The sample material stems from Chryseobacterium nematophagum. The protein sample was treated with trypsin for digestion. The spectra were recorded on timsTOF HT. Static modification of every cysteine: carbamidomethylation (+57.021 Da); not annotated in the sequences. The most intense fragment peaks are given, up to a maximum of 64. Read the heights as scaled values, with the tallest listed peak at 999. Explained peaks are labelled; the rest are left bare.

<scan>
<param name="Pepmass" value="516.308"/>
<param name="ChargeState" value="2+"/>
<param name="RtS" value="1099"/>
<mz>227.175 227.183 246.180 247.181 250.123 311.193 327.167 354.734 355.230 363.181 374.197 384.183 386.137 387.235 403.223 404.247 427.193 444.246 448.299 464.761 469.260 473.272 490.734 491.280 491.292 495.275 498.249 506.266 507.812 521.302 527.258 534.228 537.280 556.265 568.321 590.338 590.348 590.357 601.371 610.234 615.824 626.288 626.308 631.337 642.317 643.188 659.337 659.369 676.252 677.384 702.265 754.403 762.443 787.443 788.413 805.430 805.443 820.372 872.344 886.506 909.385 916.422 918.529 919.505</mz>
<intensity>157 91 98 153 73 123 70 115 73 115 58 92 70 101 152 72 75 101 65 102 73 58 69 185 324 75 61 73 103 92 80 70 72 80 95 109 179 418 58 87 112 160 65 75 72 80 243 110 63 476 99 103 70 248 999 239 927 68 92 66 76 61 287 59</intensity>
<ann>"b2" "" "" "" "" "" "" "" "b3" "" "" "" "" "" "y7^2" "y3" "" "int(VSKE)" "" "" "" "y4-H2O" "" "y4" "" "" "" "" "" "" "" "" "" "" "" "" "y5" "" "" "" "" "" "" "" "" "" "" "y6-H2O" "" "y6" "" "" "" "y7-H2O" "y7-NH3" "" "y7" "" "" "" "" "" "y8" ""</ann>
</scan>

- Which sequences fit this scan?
  1. LIQSVSKEK (0.99)

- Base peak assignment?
  m/z 788.413 = y7-NH3; the last 7 residues (QSVSKEK), charge 1+ after loss of ammonia.